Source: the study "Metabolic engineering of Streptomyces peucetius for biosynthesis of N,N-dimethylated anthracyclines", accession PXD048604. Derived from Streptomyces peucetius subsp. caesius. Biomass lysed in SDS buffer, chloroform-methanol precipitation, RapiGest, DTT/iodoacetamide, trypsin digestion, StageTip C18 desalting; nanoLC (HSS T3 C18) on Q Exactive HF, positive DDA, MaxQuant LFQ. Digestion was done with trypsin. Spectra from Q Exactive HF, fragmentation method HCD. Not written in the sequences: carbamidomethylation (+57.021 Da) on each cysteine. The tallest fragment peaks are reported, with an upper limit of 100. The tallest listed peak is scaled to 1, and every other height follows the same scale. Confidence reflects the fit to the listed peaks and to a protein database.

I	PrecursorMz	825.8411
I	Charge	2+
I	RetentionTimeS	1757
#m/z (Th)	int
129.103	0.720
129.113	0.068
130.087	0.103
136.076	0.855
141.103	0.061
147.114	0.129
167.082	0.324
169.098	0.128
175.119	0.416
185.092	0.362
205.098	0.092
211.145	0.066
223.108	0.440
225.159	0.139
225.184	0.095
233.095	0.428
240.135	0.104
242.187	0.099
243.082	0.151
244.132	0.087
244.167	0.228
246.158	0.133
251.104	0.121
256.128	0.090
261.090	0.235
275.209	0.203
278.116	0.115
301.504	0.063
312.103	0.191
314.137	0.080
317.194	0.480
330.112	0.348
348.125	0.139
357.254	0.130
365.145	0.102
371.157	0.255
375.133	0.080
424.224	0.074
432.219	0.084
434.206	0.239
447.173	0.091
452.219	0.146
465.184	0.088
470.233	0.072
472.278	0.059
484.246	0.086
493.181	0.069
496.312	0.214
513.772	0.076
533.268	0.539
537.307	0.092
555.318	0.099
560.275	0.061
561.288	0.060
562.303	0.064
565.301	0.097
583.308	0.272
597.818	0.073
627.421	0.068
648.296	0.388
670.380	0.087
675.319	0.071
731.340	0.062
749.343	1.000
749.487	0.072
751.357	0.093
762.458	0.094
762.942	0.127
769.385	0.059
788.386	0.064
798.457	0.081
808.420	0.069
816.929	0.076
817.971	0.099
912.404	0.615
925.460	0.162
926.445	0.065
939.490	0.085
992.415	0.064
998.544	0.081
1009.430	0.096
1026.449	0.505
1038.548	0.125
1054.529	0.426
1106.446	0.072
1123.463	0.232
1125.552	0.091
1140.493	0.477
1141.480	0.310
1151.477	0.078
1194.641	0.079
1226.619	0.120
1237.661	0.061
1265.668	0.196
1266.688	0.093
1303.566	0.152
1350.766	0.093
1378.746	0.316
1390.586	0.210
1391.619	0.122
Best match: EMSYNNYTDTDAAR (near certain)
Modifications: none
Chemical formula: C67H99N19O28S
Mass error: +3.0 ppm
Backbone bonds with an ion: 12 of 13
Protein match: Bifunctional purine biosynthesis protein PurH (purH, A0ABY6IB58)
Protein positions: 253-266
Neutral mass: 1649.668 Da
Order not fixed by the main ion series: E1-M2
Matched peaks: 129.113 imm(R), 136.076 imm(Y), 175.119 y1+, 223.108 int. SY-CO, 233.095 a2+, 243.082 b2-H2O+, 246.158 y2+, 251.104 int. SY, 261.090 b2+, 278.116 int. YN, 317.194 y3+, 330.112 b3-H2O+, 348.125 b3+, 365.145 int. SYN, 432.219 y4+, 493.181 b4-H2O+, 533.268 y5+, 648.296 y6+, 731.340 y7-H2O+, 749.343 y7+, 912.404 y8+, 1009.430 y9-NH3+, 1026.449 y9+, 1123.463 y10-NH3+, 1140.493 y10+, 1303.566 y11+, 1390.586 y12+